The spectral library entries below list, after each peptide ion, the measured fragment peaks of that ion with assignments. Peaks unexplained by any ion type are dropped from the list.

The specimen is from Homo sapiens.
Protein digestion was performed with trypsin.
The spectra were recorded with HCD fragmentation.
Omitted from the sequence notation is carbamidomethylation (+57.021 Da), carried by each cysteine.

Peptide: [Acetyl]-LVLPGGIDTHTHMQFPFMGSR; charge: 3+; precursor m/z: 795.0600
110.072 8 immonium H
120.081 12 immonium F
128.107 3 a1+
155.082 5 internal PG
156.102 4 b1+
175.119 5 y1+
212.103 9 internal PGG
239.114 8 internal TH
245.130 4 internal FP
255.171 100 b2+
268.166 3 internal LPG
319.174 6 y3+
325.188 4 internal LPGG
368.255 6 b3+
440.215 12 internal PGGID
450.214 5 y4+
597.284 4 y5+
694.335 41 y6+
841.404 15 y7+
952.446 4 y8-NH3+
969.463 10 y8+
999.461 3 y18-H2O++
1008.470 9 y18++
1100.506 12 y9+
1237.563 16 y10+
1338.613 9 y11+
1475.667 4 y12+
Reliability: 99%